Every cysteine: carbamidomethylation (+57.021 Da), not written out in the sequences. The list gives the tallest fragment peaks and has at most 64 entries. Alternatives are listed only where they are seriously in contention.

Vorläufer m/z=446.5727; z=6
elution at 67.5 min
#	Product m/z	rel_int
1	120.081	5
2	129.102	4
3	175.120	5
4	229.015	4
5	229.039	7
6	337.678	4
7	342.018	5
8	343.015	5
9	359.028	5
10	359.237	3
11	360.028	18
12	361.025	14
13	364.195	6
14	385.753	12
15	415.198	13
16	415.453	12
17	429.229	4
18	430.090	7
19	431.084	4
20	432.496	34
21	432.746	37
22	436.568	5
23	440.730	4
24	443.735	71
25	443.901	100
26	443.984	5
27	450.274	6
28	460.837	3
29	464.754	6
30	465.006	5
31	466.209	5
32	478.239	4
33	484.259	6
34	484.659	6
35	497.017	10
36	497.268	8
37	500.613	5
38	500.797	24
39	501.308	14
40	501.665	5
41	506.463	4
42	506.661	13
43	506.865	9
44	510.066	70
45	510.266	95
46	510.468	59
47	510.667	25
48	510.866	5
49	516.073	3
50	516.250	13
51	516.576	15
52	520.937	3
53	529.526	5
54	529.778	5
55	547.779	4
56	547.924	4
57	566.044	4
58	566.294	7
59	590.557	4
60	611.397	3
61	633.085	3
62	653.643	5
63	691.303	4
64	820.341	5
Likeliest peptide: KERFEEEARLRDDTEAAIRALR (highly likely)
Modifications: none
Molecular formula: C112H188N38O38
Calculated monoisotopic mass: 2673.3947 Da
Bond coverage: 6 of 21
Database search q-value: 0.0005
Protein match: Neurofilament medium polypeptide (NEFM, P07197)
Location: 186-207
Species: Homo sapiens
Fragment matches: 175.12 -> y1 +R, 359.24 -> y3 +AL, 385.75 -> y7++, 450.27 -> y8++ +E, 500.80 -> y9++ +T, 500.61 -> y13+++, 611.40 -> y5-NH3, 466.21 -> b7-NH3++, 443.74 -> p-NH3^6, 120.08 -> immonium F, 443.90 -> p-NH3^6 M+1

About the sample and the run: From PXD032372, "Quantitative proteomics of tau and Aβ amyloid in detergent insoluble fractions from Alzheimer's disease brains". The sample derives from Homo sapiens. Sample conditions: material: frontal cortex; clinical group: Alzheimer's disease. The digestion used Lys-N. The instrument in this experiment was Orbitrap Eclipse; ions were fragmented by HCD.